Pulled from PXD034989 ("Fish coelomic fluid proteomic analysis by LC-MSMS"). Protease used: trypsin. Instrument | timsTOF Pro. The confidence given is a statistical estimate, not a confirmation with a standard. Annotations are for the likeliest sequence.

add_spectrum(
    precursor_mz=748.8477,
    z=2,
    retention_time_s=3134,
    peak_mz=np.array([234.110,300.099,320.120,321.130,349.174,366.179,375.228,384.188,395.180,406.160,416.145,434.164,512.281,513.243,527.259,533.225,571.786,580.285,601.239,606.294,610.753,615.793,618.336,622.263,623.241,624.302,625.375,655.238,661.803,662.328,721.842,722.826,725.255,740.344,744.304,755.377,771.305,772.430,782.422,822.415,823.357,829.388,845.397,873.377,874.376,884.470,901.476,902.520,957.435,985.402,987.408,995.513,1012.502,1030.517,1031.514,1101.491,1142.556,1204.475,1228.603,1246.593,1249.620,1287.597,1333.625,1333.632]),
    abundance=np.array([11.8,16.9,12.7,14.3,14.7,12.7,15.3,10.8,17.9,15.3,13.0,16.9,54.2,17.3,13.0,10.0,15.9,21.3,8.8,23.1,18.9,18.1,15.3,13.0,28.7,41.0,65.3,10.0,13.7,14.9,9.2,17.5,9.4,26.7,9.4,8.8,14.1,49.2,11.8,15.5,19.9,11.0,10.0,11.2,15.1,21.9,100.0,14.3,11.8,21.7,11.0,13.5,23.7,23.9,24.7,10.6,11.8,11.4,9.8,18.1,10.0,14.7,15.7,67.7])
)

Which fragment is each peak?
y7 (901.476), y4 (512.281), y6 (772.430), precursor-NH3++ (740.344), y8 13C (1031.514), y8 (1030.517), y8-H2O (1012.502), b8 (985.402), y9++ (580.285), y10 (1246.593), FLHD internal (513.243), y11 (1333.625), y3 (375.228), EEF internal (406.160), EFLH internal (527.259), b3-H2O (320.120), LHD internal (366.179), b6 (725.255)

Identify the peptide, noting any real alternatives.
YSSEEEFLHDLK [0.99]